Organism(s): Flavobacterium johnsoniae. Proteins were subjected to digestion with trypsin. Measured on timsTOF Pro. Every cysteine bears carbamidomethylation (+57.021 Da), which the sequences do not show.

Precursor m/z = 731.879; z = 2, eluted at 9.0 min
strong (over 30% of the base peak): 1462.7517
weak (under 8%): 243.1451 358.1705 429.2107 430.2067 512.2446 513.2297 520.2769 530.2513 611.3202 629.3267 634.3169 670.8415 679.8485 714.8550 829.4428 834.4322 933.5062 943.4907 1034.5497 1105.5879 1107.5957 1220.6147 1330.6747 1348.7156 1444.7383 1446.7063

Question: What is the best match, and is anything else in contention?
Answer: NKDATVTVNGSTQK (99%)

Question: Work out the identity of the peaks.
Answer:
y5 520.28
y6 634.32
y8 834.43
y9 933.51
y10 1034.55
y11 1105.59
y12 1220.61
y13 1348.72
b2 243.15
b3 358.17
b4 429.21
b6 629.33
b8 829.44
b9 943.49
b5-18 512.24
b5-17 513.23
b6-18 611.32
parent 1462.75

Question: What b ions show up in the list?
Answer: b2, b3, b4, b6, b8 and b9.

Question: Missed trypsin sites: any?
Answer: The count is 1, after K2.